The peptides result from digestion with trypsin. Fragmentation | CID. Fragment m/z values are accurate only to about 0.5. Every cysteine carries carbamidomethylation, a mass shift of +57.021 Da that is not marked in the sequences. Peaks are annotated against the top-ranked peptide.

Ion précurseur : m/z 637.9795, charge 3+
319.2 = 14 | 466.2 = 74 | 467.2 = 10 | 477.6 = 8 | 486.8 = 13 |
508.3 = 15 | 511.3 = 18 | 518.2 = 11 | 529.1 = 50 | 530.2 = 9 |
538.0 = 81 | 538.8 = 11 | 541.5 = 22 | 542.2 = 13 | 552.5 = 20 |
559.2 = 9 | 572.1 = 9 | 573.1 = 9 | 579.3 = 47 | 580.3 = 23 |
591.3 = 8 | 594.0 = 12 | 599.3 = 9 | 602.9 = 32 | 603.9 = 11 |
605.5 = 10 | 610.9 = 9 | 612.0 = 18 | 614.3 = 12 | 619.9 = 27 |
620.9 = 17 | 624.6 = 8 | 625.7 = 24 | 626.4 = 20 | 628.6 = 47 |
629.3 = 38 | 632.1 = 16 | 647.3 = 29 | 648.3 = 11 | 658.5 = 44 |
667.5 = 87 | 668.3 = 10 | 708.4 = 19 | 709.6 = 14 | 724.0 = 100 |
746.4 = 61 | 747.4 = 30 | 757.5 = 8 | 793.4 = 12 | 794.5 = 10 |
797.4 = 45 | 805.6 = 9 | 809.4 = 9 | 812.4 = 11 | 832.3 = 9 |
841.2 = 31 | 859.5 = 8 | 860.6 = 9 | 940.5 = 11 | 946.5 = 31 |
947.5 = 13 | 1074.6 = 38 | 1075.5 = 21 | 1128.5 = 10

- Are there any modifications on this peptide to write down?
  Negative.

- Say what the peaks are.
  319.2 y3
466.2 y4
579.3 y5
708.4 y6
809.4 y7
486.8 y8^2
793.4 b8
940.5 b9
552.5 b10^2
602.9 b11^2
667.5 b12^2
724.0 b13^2
797.4 b14^2
841.2 b15^2
594.0 b11-H2O^2
658.5 b12-H2O^2
860.6 b16-H2O^2
632.1 prec-H2O^3
467.2 y4 isotope
580.3 y5 isotope

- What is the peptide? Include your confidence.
  1) VGEVAHEAFYTEIFSGR, almost certain, 99%

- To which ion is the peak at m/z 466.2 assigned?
  The peak at m/z 466.2 is the ion y4, which here means the last 4 residues (FSGR), charge 1+.

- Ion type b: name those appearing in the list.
  b8, b9, b10, b11, b12, b13, b14 and b15.